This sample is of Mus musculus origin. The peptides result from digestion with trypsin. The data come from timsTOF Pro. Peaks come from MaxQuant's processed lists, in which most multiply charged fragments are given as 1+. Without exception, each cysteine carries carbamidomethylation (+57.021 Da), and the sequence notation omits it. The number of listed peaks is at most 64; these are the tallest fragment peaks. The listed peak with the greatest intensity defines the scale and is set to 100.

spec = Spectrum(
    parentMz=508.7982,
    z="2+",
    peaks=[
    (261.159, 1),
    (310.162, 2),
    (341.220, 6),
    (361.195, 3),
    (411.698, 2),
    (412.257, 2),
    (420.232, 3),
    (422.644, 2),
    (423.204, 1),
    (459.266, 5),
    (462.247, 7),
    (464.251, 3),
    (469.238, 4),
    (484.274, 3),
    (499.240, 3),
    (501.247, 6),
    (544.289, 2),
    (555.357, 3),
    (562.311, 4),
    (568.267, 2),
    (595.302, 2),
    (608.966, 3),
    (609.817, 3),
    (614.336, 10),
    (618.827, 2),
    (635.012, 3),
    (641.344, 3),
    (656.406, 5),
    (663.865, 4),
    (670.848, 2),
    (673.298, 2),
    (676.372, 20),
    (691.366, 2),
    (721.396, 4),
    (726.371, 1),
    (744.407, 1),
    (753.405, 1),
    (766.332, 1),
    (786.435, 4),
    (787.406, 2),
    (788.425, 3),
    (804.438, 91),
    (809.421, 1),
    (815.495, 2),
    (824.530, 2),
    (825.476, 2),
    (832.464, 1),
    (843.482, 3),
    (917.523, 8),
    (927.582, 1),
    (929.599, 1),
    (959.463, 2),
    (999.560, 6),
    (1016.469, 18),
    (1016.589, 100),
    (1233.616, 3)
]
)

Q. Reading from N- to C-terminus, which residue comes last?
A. Arginine [R].

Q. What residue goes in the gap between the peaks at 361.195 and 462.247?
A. Difference 101.052, in line with threonine (T) (residue mass 101.048).

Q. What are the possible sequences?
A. VIQK[hydroxyisobutyryl]TWR (strong)

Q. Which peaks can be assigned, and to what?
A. 361.195 = y2 | 462.247 = y3 | 676.372 = y4 | 804.438 = y5 | 917.523 = y6 | 459.266 = y6++ | 341.220 = b3 | 555.357 = b4 | 656.406 = b5 | 786.435 = y5-H2O | 787.406 = y5-NH3 | 1016.589 = prec